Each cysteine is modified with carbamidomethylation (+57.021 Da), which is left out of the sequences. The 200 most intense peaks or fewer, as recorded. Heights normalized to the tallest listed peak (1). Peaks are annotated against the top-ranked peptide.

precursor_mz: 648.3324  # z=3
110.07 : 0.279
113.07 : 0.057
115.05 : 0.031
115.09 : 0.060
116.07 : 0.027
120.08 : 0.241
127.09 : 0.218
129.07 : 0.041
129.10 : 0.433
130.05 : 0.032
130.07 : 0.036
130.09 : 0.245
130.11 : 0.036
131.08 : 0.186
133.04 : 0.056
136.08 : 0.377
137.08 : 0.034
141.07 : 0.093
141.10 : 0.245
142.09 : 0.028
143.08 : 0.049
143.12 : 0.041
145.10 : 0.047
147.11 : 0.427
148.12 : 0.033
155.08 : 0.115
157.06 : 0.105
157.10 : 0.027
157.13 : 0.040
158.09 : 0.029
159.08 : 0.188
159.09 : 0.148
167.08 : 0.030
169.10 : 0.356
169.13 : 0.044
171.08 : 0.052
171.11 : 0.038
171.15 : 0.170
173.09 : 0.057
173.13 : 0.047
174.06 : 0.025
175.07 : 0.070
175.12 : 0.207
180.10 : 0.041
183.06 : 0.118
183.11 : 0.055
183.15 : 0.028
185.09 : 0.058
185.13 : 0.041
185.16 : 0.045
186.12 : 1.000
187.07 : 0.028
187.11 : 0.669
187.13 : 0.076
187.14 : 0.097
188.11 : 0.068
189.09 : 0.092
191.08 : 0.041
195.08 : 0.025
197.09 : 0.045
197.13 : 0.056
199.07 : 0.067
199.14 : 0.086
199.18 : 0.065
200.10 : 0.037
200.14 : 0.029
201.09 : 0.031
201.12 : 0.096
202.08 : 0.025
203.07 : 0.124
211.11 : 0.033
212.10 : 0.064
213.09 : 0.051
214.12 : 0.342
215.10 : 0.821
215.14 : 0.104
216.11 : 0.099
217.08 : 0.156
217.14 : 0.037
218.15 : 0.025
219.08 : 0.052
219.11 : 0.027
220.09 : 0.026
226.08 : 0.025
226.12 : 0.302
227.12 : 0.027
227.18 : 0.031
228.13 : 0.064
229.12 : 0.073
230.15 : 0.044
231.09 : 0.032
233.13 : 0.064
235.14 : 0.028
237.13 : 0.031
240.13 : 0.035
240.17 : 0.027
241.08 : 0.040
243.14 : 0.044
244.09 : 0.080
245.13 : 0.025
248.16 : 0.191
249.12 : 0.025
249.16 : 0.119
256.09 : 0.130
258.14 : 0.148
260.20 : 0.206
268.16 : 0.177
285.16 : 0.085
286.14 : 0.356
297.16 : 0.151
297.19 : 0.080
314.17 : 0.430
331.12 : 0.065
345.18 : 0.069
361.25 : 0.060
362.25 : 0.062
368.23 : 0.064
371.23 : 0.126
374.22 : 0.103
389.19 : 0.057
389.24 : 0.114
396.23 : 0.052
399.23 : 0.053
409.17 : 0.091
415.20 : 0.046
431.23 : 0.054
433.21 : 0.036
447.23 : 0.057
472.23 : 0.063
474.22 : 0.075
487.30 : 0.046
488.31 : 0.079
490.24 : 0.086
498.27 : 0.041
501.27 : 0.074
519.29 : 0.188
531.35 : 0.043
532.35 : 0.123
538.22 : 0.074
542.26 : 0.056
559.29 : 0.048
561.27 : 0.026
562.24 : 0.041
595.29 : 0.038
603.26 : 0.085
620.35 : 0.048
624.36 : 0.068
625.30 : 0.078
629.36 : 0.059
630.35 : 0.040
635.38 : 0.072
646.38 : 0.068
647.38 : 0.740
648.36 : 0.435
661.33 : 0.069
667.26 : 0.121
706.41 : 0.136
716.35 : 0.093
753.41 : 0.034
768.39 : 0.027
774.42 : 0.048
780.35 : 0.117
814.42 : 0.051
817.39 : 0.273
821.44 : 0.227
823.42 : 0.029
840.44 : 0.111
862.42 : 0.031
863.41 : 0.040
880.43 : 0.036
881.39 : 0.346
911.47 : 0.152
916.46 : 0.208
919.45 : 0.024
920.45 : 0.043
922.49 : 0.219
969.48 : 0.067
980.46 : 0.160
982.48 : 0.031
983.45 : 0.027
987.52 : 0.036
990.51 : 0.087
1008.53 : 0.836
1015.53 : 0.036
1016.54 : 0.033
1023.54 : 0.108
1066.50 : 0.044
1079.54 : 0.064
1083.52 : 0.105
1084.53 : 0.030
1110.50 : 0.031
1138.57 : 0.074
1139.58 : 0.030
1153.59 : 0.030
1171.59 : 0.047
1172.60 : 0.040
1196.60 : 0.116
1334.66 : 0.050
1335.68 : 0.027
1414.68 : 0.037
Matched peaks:
147.11  y1
519.29  y4
814.42  y7
911.47  y8
1008.53  y9
1171.59  y10
1334.66  y11
214.12  b2
285.16  b3
129.10  y1-H2O
130.09  y1-NH3
258.14  y2-NH3
990.51  y9-H2O
1153.59  y10-H2O
197.09  b2-NH3
186.12  a2
226.12  int AGP
228.13  int VAG
297.16  int AGPA
389.19  int PPGH
415.20  int YPPG
431.23  int PAVY
490.24  int PPGHT
110.07  H immonium
120.08  F immonium
136.08  Y immonium
137.08  Y immonium M+1
148.12  y1 M+1
187.13  a2 M+1
227.12  int AGP M+1
Possible peptides:
1. NVAGPAVYYPPGHTPFQK	0.90
Theoretical neutral mass: 1941.9737 Da
Mass error: +0.8 ppm
Explained intensity: 28%
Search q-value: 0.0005
Precursor neutral mass: 1941.975 Da
Order not fixed by the main ion series: N1-V2, G4-V7, G12-T14, P15-Q17

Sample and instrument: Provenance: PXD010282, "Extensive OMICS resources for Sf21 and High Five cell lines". Organisms in this study: Spodoptera frugiperda and Trichoplusia ni. Experimental condition: strain: Sf21; material: cells; extract: tryptic peptides, high pH reversed-phase prefractionated; method: MaxQuant Andromeda peak list, HCD FTMS. Digestion of the proteins employed trypsin. Where isotope peaks gave a fragment's charge, it was converted to its singly charged m/z.